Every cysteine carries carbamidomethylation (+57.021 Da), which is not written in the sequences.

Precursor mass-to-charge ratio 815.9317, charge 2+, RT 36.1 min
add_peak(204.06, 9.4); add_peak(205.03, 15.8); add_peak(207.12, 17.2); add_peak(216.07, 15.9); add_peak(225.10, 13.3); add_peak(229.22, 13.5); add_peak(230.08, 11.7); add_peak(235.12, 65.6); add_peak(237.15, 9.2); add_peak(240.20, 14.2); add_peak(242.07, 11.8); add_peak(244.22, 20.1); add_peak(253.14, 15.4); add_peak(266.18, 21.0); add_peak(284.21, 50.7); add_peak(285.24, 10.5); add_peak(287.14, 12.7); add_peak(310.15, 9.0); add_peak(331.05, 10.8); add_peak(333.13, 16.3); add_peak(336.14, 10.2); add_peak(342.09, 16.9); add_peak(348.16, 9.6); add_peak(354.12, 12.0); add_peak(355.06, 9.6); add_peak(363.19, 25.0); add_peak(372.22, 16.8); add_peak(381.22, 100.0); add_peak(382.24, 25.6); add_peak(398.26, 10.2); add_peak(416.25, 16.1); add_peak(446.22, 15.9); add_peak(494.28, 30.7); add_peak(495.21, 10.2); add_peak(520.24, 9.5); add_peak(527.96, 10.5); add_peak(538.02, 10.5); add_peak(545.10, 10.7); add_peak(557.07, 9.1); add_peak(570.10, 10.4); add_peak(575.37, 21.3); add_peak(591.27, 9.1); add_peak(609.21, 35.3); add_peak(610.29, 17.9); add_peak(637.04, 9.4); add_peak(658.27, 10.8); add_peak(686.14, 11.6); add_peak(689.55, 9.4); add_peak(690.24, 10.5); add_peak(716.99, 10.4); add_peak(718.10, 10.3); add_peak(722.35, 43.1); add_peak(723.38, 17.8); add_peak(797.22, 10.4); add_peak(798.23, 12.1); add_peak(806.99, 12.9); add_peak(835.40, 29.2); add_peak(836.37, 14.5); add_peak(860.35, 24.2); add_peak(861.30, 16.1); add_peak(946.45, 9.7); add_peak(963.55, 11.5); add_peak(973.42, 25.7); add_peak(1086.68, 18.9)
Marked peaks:
333.13	y3+
446.22	y4+
575.37	y5+
690.24	y6+
860.35	y8+
973.42	y9+
1086.68	y10+
287.14	b3+
416.25	b4+
545.10	b5+
658.27	b6+
398.26	b4-H2O+
806.99	precursor-H2O++
861.30	y8+ M+1
Possible identities:
1. ASKEELLAVDEIGEK (99%)
Matched intensity: 20% | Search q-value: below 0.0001 | Protein: DNA ligase (ligA, O31498) | Species: Bacillus subtilis | Residues the ladder does not order: A1-K3, A8-V9, G13-K15

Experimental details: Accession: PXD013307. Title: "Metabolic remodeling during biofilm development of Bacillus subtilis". The sample comes from Bacillus subtilis subsp. subtilis NCIB 3610 = ATCC 6051 = DSM 10. Sample conditions: strain: NCIB 3610; material: pellicle biofilm cells; time: 28 h. The protein sample was treated with trypsin for digestion. Fragmentation method: HCD. The fragment scans are low resolution (about ±0.5 m/z).